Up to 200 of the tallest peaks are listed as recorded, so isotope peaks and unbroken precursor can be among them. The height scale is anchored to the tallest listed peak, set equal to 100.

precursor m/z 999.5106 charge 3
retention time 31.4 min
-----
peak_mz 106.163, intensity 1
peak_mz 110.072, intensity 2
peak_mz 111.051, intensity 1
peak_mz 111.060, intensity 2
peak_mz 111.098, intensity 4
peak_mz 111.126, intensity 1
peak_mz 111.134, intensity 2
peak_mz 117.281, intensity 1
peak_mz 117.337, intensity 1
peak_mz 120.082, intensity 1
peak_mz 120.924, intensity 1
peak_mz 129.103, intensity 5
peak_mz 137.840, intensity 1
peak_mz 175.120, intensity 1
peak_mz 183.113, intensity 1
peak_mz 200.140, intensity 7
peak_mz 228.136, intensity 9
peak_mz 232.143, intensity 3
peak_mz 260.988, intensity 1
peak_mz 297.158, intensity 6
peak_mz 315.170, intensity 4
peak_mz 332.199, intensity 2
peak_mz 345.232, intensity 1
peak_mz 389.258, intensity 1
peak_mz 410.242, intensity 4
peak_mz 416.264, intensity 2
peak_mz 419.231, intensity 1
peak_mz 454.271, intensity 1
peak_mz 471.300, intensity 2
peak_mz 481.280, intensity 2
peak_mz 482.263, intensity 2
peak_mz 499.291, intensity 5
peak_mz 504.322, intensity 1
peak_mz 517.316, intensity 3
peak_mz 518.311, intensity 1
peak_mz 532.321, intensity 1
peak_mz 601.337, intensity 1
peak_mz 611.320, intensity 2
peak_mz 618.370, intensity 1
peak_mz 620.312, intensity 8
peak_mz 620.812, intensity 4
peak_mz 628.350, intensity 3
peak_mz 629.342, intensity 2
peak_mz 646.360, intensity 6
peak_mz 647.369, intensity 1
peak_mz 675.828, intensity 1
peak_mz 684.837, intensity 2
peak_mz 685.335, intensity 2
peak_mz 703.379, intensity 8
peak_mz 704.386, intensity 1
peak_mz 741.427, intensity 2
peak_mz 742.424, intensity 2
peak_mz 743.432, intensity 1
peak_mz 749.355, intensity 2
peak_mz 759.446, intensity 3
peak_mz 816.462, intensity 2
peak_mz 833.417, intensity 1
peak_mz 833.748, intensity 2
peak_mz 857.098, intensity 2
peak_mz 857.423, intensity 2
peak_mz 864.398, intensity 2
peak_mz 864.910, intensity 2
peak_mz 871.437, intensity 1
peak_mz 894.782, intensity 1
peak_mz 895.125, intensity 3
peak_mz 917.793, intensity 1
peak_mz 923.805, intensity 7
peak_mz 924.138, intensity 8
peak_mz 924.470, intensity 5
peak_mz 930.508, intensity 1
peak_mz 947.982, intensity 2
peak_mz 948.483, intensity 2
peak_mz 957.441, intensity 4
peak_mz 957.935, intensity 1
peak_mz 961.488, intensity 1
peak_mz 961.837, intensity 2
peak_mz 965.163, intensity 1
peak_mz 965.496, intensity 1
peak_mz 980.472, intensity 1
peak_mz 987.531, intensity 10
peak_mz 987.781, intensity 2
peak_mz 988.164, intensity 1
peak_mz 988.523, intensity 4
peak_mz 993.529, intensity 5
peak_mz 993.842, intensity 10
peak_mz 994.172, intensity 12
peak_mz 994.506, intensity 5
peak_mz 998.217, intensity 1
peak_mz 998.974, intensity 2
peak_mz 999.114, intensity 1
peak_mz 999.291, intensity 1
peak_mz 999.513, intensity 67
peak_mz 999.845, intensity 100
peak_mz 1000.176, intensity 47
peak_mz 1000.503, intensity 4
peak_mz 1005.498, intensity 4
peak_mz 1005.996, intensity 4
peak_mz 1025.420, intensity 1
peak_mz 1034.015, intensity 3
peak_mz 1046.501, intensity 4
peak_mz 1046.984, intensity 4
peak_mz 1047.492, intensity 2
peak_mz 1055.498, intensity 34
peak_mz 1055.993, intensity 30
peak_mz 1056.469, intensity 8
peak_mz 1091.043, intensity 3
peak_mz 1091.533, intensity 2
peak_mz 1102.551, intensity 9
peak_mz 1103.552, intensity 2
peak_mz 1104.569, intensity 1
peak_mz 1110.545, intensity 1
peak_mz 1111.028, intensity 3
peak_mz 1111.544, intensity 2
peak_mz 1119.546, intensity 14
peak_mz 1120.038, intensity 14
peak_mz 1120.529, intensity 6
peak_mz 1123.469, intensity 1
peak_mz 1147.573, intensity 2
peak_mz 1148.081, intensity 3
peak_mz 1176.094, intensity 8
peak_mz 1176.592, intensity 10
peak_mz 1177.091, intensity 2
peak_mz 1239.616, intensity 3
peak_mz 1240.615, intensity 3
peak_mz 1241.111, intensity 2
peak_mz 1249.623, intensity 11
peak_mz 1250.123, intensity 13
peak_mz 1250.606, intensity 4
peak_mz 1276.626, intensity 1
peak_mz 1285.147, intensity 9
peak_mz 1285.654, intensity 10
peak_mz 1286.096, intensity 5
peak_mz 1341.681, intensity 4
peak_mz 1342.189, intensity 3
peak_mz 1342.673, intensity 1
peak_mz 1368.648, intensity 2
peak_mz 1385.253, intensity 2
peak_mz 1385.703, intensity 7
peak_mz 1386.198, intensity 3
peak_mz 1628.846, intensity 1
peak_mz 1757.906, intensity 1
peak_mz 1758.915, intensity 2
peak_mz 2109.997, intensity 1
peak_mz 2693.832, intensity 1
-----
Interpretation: NLSLAFLKPVGETEEEHDGNIGETAIGR
Chance of being right: 0.99
Lower-ranked matches: none
Molecular formula: C129H206N36O46; Theoretical neutral mass: 2995.4887 Da; Backbone bonds with an ion: 23 of 27; Measured neutral mass: 2995.510 Da; Residues the ladder does not order: N1-L2, P9-V10, G11-E12, T13-E14
Peaks accounted for: imm(H) at 110.072; imm(F) at 120.082; y1 at 175.120; a2 at 200.140; b2 at 228.136; y2 at 232.143; b3-18 at 297.158; b3 at 315.170; internal LAF at 332.199; y3 at 345.232; internal FLK at 389.258; b4-18 at 410.242; y4 at 416.264; internal SLAF at 419.231; b5-18 at 481.280; b5-17 at 482.263; b5 at 499.291; y5 at 517.316; a6 at 618.370; y12^2 at 620.312; y12^2 iso1 at 620.812; b6-18 at 628.350; b6-17 at 629.342; b6 at 646.360; b6 iso1 at 647.369; y13-18^2 at 675.828; y13^2 at 684.837; y13^2 iso1 at 685.335; y7 at 703.379; y7 iso1 at 704.386; b7-18 at 741.427; b7-17 at 742.424; b7-17 iso1 at 743.432; y14^2 at 749.355; b7 at 759.446; y8 at 816.462; y16^2 at 864.398; y26^3 at 923.805; y26^3 iso1 at 924.138; y26^3 iso2 at 924.470; y9 at 930.508; b17^2 at 947.982; b17^2 iso1 at 948.483; y18^2 at 957.441; y18^2 iso1 at 957.935; y10 at 987.531; p-17^3 at 993.842; p-17^3 iso1 at 994.172; p-17^3 iso2 at 994.506; p^3 at 999.513; p^3 iso1 at 999.845; p^3 iso2 at 1000.176; p^3 iso3 at 1000.503; b18^2 at 1005.498; b18^2 iso1 at 1005.996; b19^2 at 1034.015; y20-18^2 at 1046.501; y20-17^2 at 1046.984; y20-17^2 iso1 at 1047.492; y20^2 at 1055.498; y20^2 iso1 at 1055.993; b20^2 at 1091.043; y11 at 1102.551; y11 iso1 at 1103.552; y21-18^2 at 1110.545; y21-17^2 at 1111.028; y21^2 at 1119.546; b21^2 at 1147.573; b21^2 iso1 at 1148.081; b22^2 at 1176.094; b22^2 iso1 at 1176.592; b22^2 iso2 at 1177.091; y12 at 1239.616; y12 iso1 at 1240.615; y23^2 at 1249.623; y23^2 iso1 at 1250.123; y24-17^2 at 1276.626; y24^2 at 1285.147; y24^2 iso1 at 1285.654; y25^2 at 1341.681; y25^2 iso1 at 1342.189; y13 at 1368.648; b15 at 1628.846; b16 at 1757.906; b16 iso1 at 1758.915; y20 at 2109.997

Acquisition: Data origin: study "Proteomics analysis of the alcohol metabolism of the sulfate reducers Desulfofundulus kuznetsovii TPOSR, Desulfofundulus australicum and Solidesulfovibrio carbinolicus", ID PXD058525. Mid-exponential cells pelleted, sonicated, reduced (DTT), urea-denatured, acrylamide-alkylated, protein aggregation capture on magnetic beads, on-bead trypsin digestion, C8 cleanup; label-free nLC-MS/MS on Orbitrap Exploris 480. Recorded for this sample: material: cells; genotype: wild type; treatment: electron donor: ethanol; dose: 20 mM; medium: sulfate basal medium with cobalt and vitamin B12; time: mid-exponential phase. enzyme=trypsin. Acquisition details: instrument Orbitrap Exploris 480, fragmentation HCD.